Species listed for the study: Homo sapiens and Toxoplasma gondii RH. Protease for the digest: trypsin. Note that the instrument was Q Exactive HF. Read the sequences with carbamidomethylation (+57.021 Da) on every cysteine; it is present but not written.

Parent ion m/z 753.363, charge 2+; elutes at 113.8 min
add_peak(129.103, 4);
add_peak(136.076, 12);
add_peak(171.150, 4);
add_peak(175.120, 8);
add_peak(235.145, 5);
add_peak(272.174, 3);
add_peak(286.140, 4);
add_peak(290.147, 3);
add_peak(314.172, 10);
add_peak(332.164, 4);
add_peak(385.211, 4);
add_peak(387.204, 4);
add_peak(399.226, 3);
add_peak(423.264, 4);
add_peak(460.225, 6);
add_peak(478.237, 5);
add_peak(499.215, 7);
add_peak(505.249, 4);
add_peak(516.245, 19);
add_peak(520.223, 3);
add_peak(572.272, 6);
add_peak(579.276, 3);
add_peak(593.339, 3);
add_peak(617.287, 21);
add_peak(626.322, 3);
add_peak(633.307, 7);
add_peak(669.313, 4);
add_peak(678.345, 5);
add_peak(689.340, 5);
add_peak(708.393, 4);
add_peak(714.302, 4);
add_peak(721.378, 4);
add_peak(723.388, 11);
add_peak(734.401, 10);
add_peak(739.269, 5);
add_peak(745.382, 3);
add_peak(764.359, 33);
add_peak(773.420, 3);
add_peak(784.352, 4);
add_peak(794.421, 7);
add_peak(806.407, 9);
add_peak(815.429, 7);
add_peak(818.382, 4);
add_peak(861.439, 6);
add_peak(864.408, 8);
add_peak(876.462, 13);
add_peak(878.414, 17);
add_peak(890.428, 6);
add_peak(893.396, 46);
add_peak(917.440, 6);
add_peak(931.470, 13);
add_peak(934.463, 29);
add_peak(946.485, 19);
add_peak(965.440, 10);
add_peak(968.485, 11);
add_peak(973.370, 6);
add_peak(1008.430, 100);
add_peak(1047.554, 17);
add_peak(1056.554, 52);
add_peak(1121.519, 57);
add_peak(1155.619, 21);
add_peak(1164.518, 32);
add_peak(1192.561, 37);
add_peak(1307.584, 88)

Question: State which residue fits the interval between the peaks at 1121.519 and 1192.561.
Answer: The peaks are 71.042 apart, matching alanine (A) with residue mass 71.037.

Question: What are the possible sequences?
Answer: VVDALDEFTPEDR (99%)

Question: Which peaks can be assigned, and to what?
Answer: 171.150 -> a2, 175.120 -> y1, 286.140 -> int(VDA), 290.147 -> y2, 314.172 -> b3, 385.211 -> b4, 399.226 -> int(VDAL), 499.215 -> y4-NH3, 516.245 -> y4, 617.287 -> y5, 764.359 -> y6, 893.396 -> y7, 1008.430 -> y8, 1121.519 -> y9, 1192.561 -> y10, 1307.584 -> y11

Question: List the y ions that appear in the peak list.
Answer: y1, y2, y4, y5, y6, y7, y8, y9, y10 and y11.